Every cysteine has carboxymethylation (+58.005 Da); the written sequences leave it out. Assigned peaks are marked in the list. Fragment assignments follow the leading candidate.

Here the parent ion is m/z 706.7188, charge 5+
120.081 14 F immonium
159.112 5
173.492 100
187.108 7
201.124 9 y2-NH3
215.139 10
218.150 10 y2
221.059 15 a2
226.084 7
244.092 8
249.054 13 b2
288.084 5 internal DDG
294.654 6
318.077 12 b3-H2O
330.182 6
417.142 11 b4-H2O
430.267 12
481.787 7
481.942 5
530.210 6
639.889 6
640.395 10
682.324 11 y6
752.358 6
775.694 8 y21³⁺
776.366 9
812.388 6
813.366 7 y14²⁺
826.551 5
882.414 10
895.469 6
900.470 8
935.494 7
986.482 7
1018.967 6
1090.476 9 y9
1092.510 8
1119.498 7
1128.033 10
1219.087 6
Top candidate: SCSVIEDDGLQAAFTTAHELGHVFNM(+15.99)PHDDAK, uncertain, 60%

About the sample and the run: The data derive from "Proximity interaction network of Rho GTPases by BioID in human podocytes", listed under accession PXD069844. The sample derives from Homo sapiens. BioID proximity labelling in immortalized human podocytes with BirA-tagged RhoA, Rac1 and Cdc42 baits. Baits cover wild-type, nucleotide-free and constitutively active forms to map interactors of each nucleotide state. Sample conditions: material: immortalized podocytes, streptavidin pulldown. The proteins had been digested by trypsin. For these measurements the instrument was Orbitrap Fusion.